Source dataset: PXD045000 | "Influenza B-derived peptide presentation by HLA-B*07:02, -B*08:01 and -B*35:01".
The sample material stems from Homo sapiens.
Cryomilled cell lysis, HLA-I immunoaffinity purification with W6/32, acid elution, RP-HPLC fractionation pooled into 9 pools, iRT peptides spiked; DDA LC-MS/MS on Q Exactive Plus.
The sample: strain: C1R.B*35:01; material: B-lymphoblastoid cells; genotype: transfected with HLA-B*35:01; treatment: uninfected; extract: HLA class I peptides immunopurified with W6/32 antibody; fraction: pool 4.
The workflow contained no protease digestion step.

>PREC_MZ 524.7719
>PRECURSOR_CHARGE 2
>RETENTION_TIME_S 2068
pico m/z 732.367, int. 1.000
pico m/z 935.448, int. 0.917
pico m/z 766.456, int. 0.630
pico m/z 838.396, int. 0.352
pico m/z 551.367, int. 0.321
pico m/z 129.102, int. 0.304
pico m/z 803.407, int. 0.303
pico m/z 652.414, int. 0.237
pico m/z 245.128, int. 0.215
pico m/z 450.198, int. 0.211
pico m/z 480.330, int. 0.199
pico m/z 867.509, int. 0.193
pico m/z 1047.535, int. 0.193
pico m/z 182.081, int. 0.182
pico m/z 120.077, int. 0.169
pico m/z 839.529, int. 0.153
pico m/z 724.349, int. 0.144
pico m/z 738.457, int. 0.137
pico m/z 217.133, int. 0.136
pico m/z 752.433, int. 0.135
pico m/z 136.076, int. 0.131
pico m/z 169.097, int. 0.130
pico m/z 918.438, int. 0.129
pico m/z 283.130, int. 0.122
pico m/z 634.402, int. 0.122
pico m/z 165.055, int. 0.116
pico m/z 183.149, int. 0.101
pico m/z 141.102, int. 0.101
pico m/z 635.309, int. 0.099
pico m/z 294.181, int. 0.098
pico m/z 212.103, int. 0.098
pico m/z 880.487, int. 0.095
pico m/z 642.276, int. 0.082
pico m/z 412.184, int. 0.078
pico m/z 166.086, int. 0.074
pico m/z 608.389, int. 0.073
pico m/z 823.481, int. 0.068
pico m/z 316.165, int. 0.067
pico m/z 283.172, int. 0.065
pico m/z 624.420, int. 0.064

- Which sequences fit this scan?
  1) LPNAETEKF (0.99)

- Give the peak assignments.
  935.448 [y8], 838.396 [y7], 724.349 [y6], 183.149 [a2], 635.309 [y5-H2O], 294.181 [y2], 642.276 [int(PNAETE)], 412.184 [int(PNAE)], 166.086 [y1]
Likely also present: RPIIATNTY/2 at m/z 524.79, with 182.081 [y1], 283.130 [y2], 480.330 [b4], 551.367 [b5], 652.414 [b6], 766.456 [b7], 867.509 [b8]